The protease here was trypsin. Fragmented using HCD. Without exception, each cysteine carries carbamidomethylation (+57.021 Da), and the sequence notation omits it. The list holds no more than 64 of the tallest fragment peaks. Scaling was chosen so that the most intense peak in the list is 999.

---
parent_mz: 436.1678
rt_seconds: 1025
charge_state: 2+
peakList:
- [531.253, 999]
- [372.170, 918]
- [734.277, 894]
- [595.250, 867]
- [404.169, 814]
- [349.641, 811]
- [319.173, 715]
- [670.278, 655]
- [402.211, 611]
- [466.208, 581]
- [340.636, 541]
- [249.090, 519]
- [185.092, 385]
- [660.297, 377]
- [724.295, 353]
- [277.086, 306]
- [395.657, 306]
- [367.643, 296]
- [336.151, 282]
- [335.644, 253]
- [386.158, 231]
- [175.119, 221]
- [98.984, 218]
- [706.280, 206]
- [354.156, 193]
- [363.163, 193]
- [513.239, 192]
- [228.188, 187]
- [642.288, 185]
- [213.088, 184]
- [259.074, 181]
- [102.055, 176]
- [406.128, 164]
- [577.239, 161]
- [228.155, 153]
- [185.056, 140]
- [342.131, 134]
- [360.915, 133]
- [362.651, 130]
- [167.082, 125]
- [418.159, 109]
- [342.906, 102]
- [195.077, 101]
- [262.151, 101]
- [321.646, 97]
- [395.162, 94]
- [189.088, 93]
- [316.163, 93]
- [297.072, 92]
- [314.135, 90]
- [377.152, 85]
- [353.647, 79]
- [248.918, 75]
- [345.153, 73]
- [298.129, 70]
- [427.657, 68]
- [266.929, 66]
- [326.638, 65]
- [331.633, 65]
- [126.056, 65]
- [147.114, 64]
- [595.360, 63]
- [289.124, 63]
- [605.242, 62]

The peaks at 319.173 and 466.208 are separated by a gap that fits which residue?
For a gap of 147.035, the match is methionine (M) with oxidation, with residue mass 147.035.

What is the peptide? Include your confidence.
M[Oxidation]EEM[Oxidation]GSR (confident)

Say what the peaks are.
102.055 → imm(E)
175.119 → y1
213.088 → b2-CH4SO
249.090 → a2
259.074 → b2-H2O
262.151 → y2
277.086 → b2
289.124 → y5-H2O++
298.129 → y5++
319.173 → y3
342.131 → b3-CH4SO
353.647 → y6-H2O++
362.651 → y6++
402.211 → y4-CH4SO
404.169 → p-CH4SO++
406.128 → b3
427.657 → p-NH3++
466.208 → y4
531.253 → y5-CH4SO
577.239 → y5-H2O
595.250 → y5
660.297 → y6-CH4SO
706.280 → y6-H2O
724.295 → y6

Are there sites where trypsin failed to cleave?
Missed cleavages: none.